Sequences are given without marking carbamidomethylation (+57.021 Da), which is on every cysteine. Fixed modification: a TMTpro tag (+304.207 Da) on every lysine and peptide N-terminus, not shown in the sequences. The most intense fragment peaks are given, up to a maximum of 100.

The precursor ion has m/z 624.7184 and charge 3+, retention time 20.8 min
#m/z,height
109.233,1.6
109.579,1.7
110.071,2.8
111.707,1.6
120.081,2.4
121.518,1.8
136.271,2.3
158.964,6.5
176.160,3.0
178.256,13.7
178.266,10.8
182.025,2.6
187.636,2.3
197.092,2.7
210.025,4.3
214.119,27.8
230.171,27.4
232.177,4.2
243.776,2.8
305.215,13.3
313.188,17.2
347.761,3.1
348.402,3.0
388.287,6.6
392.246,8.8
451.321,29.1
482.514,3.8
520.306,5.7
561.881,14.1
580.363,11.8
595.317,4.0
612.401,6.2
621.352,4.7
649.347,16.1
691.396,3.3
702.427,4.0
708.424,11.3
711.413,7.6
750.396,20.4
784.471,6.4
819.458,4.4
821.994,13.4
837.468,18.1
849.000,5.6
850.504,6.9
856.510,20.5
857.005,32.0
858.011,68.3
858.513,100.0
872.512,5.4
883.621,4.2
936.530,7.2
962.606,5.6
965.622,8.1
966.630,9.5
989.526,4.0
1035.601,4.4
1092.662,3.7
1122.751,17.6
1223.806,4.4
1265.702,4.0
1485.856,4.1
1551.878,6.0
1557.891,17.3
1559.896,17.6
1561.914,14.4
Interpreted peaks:
| m/z | ion |
|---|---|
| 451.321 | y1 |
| 750.396 | b4 |
| 1122.751 | y5 |
| 649.347 | b3 |
| 561.881 | y5^2+ |
| 305.215 | tag ion |
| 392.246 | b1 |
| 711.413 | b8^2+ |
| 612.401 | y6^2+ |
| 520.306 | b2 |
| 621.352 | a3 |
| 1223.806 | y6 |
| 883.621 | y2 |
| 989.526 | b7 |
Peptide call: SQETPAAKK
How sure: high
Modified residues: only the fixed ones
Elemental formula: C64[13C]21H145N15[15N]6O24
Calculated monoisotopic mass: 1871.1298 Da
Intensity explained: 21%
Bonds covered: 6 of 8
Protein: U1 small nuclear ribonucleoprotein A (Snrpa, Q62189)
Residues: 121-129
Precursor neutral mass: 1871.133 Da
Order taken from the database: P5-A7

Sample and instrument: The origin of the sample is Mus musculus. Sample details: material: heart. Digestion protease: trypsin. These are HCD spectra acquired on Orbitrap Fusion Lumos.